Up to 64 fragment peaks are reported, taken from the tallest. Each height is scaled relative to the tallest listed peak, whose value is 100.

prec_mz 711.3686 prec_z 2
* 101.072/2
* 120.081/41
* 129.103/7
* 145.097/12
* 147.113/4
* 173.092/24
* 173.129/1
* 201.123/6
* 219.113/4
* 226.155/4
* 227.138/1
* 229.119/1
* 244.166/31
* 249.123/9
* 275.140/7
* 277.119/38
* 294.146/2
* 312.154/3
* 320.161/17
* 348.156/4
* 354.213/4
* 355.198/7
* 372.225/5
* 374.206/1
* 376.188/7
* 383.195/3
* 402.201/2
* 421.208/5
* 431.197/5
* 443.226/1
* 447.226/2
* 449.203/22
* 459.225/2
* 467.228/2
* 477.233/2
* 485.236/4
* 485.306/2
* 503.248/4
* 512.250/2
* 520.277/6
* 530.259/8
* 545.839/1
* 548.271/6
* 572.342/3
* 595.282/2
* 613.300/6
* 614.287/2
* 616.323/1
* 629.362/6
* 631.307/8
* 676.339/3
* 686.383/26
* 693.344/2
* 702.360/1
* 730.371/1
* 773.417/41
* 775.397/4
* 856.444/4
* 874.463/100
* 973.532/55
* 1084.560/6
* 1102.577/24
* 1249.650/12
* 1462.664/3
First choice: TAFEVTSGGSLQPK
Conf.: 99%
Calculated mass: 1420.7198 Da | Mass error: +2.0 ppm | Cleavages seen: 12 of 13 | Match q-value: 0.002 | Species: Homo sapiens | Precursor neutral mass: 1420.723 Da
Assigned peaks: immonium Q at 101.072, immonium F at 120.081, y(1)-H2O at 129.103, a(2) at 145.097, y(1) at 147.113, b(2) at 173.092, internal VT-CO at 173.129, internal VT at 201.123, internal AF at 219.113, y(2)-H2O at 226.155, y(2)-NH3 at 227.138, internal EV at 229.119, y(2) at 244.166, internal FE-CO at 249.123, internal FE at 277.119, b(3) at 320.161, internal AFE at 348.156, y(3)-H2O at 354.213, y(3)-NH3 at 355.198, y(3) at 372.225, internal FEV at 376.188, a(4) at 421.208, b(4)-H2O at 431.197, internal AFEV at 447.226, b(4) at 449.203, internal FEVT at 477.233, y(4) at 485.306, a(5) at 520.277, b(5)-H2O at 530.259, b(5) at 548.271, y(5) at 572.342, y(12)-H2O^2 at 616.323, y(6) at 629.362, b(6)-H2O at 631.307, y(7) at 686.383, p-H2O^2 at 702.360, y(8) at 773.417, y(9) at 874.463, y(10) at 973.532, y(11)-H2O at 1084.560, y(11) at 1102.577, y(12) at 1249.650

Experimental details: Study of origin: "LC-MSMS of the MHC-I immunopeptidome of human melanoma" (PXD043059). organism=Homo sapiens. Recorded for this sample: extract: MHC class I immunoprecipitated peptides. These peptides were analyzed without prior protease digestion. The mass spectrometer was orbitrap.